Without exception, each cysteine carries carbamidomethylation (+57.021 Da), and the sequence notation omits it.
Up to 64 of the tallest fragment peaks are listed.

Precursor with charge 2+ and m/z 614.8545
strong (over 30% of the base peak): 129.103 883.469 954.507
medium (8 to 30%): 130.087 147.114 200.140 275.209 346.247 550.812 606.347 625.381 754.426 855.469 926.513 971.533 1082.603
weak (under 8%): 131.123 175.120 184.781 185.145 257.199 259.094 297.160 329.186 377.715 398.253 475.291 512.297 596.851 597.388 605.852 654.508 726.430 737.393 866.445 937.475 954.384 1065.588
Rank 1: RLQNLEEAKK (prob. 99%)
Modified residues: none
Elemental formula: C52H93N17O17
Theoretical neutral mass: 1227.6935 Da
Precursor mass error: +0.7 ppm
Cleavages seen: 7 of 9
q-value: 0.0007
From protein: Asparagine--tRNA ligase, cytoplasmic (LOC113503013, A0A7E5WIQ6)
Location: 97-106
Precursor neutral mass: 1227.694 Da
Assignments:
129.103 y1-H2O
130.087 y1-NH3
147.114 y1
200.140 internal-AK
257.199 y2-H2O
259.094 internal-EE
275.209 y2
329.186 internal-EAK
346.247 y3
377.715 b6 2+
398.253 b3
475.291 y4
512.297 b4
597.388 a5
605.852 precursor-H2O 2+
606.347 precursor-NH3 2+
625.381 b5
726.430 a6
737.393 b6-NH3
754.426 b6
855.469 a7
866.445 b7-NH3
883.469 b7
926.513 a8
937.475 b8-NH3
954.507 b8
1082.603 b9

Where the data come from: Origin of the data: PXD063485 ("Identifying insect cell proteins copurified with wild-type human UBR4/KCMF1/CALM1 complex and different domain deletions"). Organism(s): Trichoplusia ni. The sample: strain: High Five cells; material: purified recombinant human UBR4/KCMF1/CALM1 complex with copurified insect proteins; extract: HisTrap affinity and size-exclusion purification. Cleavage enzyme: trypsin. Note that the data were acquired on Orbitrap Exploris 480 with HCD fragmentation.